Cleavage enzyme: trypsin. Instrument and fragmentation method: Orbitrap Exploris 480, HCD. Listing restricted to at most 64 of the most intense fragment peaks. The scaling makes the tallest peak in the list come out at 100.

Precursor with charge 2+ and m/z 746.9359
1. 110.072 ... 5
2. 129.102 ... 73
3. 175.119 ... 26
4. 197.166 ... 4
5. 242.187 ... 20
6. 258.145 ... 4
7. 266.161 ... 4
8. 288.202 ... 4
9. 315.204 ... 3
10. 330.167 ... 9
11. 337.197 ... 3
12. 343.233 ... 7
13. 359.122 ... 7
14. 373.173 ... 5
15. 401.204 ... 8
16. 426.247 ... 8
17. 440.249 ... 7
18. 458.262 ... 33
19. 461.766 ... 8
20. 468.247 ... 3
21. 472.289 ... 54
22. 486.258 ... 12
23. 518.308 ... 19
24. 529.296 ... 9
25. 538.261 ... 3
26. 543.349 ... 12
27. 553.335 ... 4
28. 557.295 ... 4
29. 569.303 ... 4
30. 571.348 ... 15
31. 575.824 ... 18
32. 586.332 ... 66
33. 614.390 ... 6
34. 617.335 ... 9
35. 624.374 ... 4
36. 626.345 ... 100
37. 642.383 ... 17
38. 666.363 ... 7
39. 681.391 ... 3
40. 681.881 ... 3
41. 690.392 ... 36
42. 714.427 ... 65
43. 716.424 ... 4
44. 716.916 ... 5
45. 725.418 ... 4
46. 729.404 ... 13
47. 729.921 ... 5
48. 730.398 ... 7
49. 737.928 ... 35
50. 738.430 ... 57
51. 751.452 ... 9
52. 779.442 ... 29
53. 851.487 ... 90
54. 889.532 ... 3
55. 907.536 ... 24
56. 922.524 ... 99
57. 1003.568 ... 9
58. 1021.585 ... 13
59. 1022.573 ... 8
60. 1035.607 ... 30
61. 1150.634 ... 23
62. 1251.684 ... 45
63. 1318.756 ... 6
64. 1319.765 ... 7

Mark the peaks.
m/z 175.119: y(1) +R
m/z 288.202: y(2) +I
m/z 472.289: y(4) +PS
m/z 586.332: y(5) +N
m/z 714.427: y(6) +K
m/z 851.487: y(7) +H
m/z 426.247: y(7)^2
m/z 922.524: y(8) +A
m/z 461.766: y(8)^2
m/z 1035.607: y(9) +I
m/z 518.308: y(9)^2
m/z 1150.634: y(10) +D
m/z 575.824: y(10)^2
m/z 1251.684: y(11) +T
m/z 626.345: y(11)^2
m/z 690.392: y(12)^2 +K
m/z 242.187: b(2) +LK
m/z 343.233: b(3) +T
m/z 458.262: b(4) +D
m/z 571.348: b(5) +I
m/z 642.383: b(6) +A
m/z 779.442: b(7) +H
m/z 907.536: b(8) +K
m/z 1021.585: b(9) +N
m/z 1318.756: b(12) +PSI
m/z 569.303: y(5)-17
m/z 617.335: y(11)-18^2
m/z 681.391: y(12)-18^2
m/z 681.881: y(12)-17^2
m/z 440.249: b(4)-18
m/z 553.335: b(5)-18
m/z 624.374: b(6)-18
m/z 889.532: b(8)-18
m/z 1003.568: b(9)-18
m/z 543.349: a(5)
m/z 614.390: a(6)
m/z 751.452: a(7)
m/z 737.928: precursor-18^2
m/z 266.161: int. HK
m/z 330.167: int. TDI
m/z 337.197: int. AHK
m/z 401.204: int. TDIA
m/z 110.072: imm. H
m/z 738.430: precursor-18^2 M+1
m/z 1319.765: b(12) M+1

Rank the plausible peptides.
1. LKTDIAHKNPSIR | 0.99

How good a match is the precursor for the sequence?
Against the calculated m/z of 746.9334, the error is +3.4 ppm.